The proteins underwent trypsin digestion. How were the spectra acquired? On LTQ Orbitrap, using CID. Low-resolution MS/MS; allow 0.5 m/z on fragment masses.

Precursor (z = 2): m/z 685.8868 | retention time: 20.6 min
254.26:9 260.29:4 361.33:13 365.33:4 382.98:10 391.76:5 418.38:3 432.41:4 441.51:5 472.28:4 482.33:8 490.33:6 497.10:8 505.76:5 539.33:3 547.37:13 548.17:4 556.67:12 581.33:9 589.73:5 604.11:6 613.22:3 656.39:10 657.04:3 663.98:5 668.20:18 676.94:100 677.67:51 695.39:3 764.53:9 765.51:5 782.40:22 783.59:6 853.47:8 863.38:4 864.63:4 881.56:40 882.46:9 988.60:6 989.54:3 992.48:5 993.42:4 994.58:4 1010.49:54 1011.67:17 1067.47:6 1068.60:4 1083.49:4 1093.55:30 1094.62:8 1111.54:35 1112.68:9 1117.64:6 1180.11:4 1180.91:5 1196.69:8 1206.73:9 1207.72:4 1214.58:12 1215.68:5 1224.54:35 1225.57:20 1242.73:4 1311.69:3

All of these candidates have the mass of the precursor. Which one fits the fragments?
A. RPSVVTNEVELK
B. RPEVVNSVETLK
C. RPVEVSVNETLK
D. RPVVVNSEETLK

Answer: B

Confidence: 99%
Peak identities:
- 254.26: b2
- 260.29: y2
- 361.33: y3
- 365.33: b3-H2O
- 382.98: b3 or b7-H2O²⁺
- 472.28: y4-H2O
- 482.33: b4
- 490.33: y4
- 581.33: b5
- 676.94: precursor-H2O²⁺
- 677.67: precursor-NH3²⁺
- 695.39: b6
- 764.53: b7-H2O
- 782.40: b7
- 783.59: b7 13C
- 853.47: a8
- 863.38: b8-H2O
- 881.56: b8
- 882.46: b8 13C
- 988.60: y9
- 989.54: y9 13C
- 992.48: b9-H2O
- 1010.49: b9
- 1011.67: b9 13C
- 1093.55: b10-H2O
- 1111.54: b10
- 1112.68: b10 13C
- 1117.64: y10
- 1196.69: y11-H2O or a11
- 1206.73: b11-H2O
- 1214.58: y11
- 1215.68: y11 13C
- 1224.54: b11
- 1225.57: b11 13C